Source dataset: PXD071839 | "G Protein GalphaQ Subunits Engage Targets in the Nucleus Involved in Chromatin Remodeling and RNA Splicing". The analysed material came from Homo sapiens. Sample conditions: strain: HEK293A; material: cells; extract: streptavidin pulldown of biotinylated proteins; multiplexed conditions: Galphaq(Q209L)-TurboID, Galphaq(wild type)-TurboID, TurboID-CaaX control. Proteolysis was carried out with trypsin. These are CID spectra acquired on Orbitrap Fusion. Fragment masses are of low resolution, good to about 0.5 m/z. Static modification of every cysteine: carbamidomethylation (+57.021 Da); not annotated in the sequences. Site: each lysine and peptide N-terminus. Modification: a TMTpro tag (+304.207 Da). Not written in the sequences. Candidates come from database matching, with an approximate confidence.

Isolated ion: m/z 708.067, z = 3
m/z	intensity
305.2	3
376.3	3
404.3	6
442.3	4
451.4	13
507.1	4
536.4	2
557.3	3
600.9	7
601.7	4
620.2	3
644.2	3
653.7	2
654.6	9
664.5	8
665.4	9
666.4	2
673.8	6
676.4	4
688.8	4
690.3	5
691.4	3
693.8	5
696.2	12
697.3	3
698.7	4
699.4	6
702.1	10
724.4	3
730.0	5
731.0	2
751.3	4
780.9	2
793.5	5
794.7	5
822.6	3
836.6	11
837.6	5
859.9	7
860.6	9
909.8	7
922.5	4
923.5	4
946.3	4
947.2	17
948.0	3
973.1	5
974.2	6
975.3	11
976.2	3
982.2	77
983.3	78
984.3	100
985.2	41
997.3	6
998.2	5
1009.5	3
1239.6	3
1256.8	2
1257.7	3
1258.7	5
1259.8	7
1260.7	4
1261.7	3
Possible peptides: {"VMEEESTEKK": "fairly high, 90%"}
Mods: only the fixed ones
Chemical formula: C73[13C]21H159N15[15N]6O30S
Calculated mass: 2121.1809 Da
Bond coverage: 8 of 9
From protein: La-related protein 7 (LARP7, Q4G0J3)
Residues: 11-20
Measured neutral mass: 2121.179 Da
Fragment annotation:
m/z 376.3: a1
m/z 404.3: b1
m/z 451.4: y1
m/z 600.9: y5^2+
m/z 664.5: b3
m/z 665.4: y6^2+
m/z 702.1: precursor-H2O^3+
m/z 730.0: y7^2+
m/z 793.5: b4
m/z 794.7: y8^2+
m/z 836.6: b9^2+
m/z 922.5: b5
m/z 1009.5: b6
m/z 1239.6: b8